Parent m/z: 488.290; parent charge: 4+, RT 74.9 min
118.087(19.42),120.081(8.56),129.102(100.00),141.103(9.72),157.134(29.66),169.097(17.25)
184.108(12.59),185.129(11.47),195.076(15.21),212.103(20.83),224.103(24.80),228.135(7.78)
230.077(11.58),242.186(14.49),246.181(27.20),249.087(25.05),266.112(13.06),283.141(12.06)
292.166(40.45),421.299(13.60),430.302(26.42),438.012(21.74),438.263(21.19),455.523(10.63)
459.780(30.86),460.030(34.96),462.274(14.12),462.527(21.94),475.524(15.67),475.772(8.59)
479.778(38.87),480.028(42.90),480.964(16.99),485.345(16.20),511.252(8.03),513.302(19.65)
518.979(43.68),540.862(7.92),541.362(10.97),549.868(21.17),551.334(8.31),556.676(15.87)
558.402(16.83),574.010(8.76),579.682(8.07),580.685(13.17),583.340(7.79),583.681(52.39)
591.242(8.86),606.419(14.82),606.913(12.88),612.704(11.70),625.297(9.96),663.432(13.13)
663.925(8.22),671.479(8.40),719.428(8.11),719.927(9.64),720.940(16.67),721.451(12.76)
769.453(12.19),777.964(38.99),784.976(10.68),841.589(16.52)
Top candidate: NPALNDNLEKGLLKALKV
Estimated confidence: secure, 99%
Next best: n/a
Molecular formula: C87H152N24O26
Calculated mass: 1949.1310 Da
Backbone bonds with an ion: 14 of 17
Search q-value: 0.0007
From protein: Chloride intracellular channel protein 1 (CLIC1, O00299)
Location: 122-139
Observed mass: 1949.131 Da
Residues whose order the peaks leave open: N7-L8, G11-L12, A15-L16
Peak annotations: y1 (118.087); a2 (184.108); b2-NH3 (195.076); b2 (212.103); y2 (246.181); b3-NH3 (266.112); b3 (283.141); y8++ (421.299); y4 (430.302); y17++++ (459.780); y17++++ M+1 (460.030); y13+++ (480.964); y9++ (485.345); internal PALND (511.252); y14+++ (518.979); y10-H2O++ (540.862); y10++ (549.868); y15+++ (556.676); y5 (558.402); y17+++ (612.704); b6 (625.297); y12++ (663.432); y6 (671.479); y13++ (720.940); y14-NH3++ (769.453); y14++ (777.964); y8 (841.589)

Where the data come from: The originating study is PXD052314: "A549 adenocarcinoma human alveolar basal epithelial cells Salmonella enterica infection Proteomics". Species listed for the study: Escherichia coli and Homo sapiens. Conditions of this sample: strain: A549; material: cells. The experiment did not involve protease digestion of the sample. Instrument: Orbitrap Exploris 480; fragmentation: HCD.